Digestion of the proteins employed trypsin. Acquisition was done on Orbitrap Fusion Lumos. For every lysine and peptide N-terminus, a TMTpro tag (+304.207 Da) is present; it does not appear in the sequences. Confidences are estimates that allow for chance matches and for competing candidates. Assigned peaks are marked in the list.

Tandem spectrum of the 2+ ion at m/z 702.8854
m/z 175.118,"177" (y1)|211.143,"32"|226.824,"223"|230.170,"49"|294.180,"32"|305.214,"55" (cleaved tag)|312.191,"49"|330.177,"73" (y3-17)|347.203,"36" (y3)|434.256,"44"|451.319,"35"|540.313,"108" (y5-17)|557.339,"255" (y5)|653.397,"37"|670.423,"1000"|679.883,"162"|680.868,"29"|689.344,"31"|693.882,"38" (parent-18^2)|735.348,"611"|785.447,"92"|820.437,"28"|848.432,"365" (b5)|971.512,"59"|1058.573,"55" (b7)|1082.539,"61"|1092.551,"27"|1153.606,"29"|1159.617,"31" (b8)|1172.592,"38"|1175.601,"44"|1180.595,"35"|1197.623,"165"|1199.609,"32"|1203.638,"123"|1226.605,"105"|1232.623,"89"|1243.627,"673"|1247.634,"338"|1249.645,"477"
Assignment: FHDGSPITAR
ID confidence: 0.85
Formula: C56[13C]7H98N16[15N]2O18
Theoretical neutral mass: 1403.7482 Da
Precursor error: +5.7 ppm
Intensity explained: 20%
Neutral mass: 1403.756 Da
Stretches of unproven order: F1-S5, P6-I7